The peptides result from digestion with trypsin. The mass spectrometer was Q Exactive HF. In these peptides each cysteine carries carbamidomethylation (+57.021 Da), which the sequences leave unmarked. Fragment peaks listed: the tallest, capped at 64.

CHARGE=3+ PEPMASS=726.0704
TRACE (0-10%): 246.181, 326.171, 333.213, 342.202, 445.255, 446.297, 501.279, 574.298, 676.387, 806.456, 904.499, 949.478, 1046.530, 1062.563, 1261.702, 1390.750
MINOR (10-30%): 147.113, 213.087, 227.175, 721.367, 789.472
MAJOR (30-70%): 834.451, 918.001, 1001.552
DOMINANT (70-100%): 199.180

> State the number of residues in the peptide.
A total of 19 residues.

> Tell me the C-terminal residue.
It is lysine (K).

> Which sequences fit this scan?
- LIDPPLHEFLPDITELSVK | 0.99

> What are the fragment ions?
| m/z | ion |
|---|---|
| 147.113 | y1 |
| 199.180 | a2 |
| 213.087 | internal-DP |
| 227.175 | b2 |
| 246.181 | y2 |
| 326.171 | internal-IDP |
| 333.213 | y3 |
| 342.202 | b3 |
| 445.255 | internal-PPLH |
| 446.297 | y4 |
| 501.279 | y9 2+ |
| 574.298 | internal-PPLHE |
| 676.387 | y6 |
| 721.367 | internal-PPLHEF |
| 789.472 | y7 |
| 904.499 | y8 |
| 918.001 | y16 2+ |
| 1001.552 | y9 |
| 1062.563 | b9 |
| 1261.702 | y11 |
| 1390.750 | y12 |